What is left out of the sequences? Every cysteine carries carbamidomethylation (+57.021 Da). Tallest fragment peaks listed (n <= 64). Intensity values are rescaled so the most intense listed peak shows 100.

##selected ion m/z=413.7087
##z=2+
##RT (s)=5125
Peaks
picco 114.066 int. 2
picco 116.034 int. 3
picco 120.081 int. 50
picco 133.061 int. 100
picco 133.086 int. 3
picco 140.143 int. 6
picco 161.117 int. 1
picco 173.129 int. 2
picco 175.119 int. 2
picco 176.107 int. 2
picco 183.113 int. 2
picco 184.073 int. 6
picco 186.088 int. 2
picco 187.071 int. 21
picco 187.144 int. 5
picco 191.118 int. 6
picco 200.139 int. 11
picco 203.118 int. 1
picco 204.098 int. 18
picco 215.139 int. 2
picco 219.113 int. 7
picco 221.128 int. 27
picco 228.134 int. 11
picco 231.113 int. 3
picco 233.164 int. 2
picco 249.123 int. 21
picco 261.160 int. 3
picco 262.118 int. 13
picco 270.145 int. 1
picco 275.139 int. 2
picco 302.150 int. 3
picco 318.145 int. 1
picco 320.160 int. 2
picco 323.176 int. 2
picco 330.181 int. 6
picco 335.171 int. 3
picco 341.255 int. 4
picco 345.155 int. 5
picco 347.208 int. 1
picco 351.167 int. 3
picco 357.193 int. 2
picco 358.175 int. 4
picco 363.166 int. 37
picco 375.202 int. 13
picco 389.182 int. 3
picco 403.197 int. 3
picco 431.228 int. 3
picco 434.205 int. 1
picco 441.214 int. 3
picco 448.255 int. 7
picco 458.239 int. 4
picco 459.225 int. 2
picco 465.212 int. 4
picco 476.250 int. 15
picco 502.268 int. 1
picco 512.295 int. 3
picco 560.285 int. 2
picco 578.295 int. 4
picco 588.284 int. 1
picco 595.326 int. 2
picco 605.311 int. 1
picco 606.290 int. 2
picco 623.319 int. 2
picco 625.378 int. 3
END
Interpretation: TFNLFAN [0.95]
PTMs: none; Molecular formula: C39H55N9O11; Precursor mass error: +0.9 ppm; Intensity explained: 82%; Species: Phaffia rhodozyma; Order not fixed by the main ion series: T1-F2
Fragment assignments: y1-NH3 (116.034), Imm-F (120.081), y1 (133.061), y2-H2O (186.088), y2-NH3 (187.071), internal FA-CO (191.118), internal NL-CO (200.139), y2 (204.098), internal FA (219.113), a2 (221.128), internal NL (228.134), b2-H2O (231.113), internal LF-CO (233.164), b2 (249.123), internal LF (261.160), internal FN (262.118), a3 (335.171), b3-H2O (345.155), y3 (351.167), b3 (363.166), internal FNL (375.202), a4 (448.255), b4-H2O (458.239), b4-NH3 (459.225), b4 (476.250), y5 (578.295), a5 (595.326), b5-H2O (605.311), b5-NH3 (606.290), b5 (623.319)

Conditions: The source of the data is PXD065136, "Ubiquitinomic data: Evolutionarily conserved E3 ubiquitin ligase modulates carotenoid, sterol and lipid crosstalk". The sample derives from Phaffia rhodozyma. Experimental condition: strain: CBS 6938; material: cells; time: 12 h culture; extract: K-ε-GG ubiquitin remnant peptide enrichment. The digesting enzyme was trypsin. Mass spectrometer Q Exactive HF-X, fragmentation HCD.